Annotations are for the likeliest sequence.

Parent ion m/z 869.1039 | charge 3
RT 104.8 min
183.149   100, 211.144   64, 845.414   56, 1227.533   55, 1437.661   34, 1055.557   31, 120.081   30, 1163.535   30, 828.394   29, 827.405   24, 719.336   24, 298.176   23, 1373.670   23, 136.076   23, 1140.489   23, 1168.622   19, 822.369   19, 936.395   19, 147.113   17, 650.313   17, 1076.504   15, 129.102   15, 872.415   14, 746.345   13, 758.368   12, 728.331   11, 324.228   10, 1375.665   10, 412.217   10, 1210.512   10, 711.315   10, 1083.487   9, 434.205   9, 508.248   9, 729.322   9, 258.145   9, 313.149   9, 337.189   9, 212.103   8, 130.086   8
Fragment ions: y1 +K at 147.11, y5 at 650.31, y7 +GD at 822.37, y8 +N at 936.40, y9 +F at 1083.49, y10 +G at 1140.49, y11 +S at 1227.53, y13 +PI at 1437.66, y13++ at 719.34, b4 at 434.21, b7 +PNT at 746.35, b8 +V at 845.41, b10 +PI at 1055.56, b11 +I at 1168.62, y1-NH3 at 130.09, y2-H2O at 258.15, y7-CH4SO at 758.37, y10-CH4SO at 1076.50, y11-CH4SO at 1163.54, y11-NH3 at 1210.51, y13-CH4SO at 1373.67, b7-H2O at 728.33, b7-NH3 at 729.32, b8-H2O at 827.41, b8-NH3 at 828.39, a2 at 129.10, int. PI-CO at 183.15, int. PI at 211.14, int. NP at 212.10, int. TVP at 298.18, int. PNT at 313.15, int. PII at 324.23, int. PNTV at 412.22, imm. F at 120.08, imm. Y at 136.08
Best match: VGYNPNTVPIIPISGFNGDNM[Oxidation]LEK
Estimated confidence: 0.99
Alternatives: nothing close
Mods: oxidation on M21
Calculated monoisotopic mass: 2604.2894 Da
Mass error: +0.2 ppm
Explained intensity: 94%
Bonds covered: 12 of 23
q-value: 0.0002
From protein: Elongation factor 1 alpha (EF1a, G3GM60)
Protein positions: 150-173
Measured neutral mass: 2604.290 Da
Order not fixed by the main ion series: V1-N4, P5-T7, P9-I10, P12-I13, G18-D19, N20-E23

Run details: Cleavage enzyme: trypsin. Recorded on Q Exactive HF.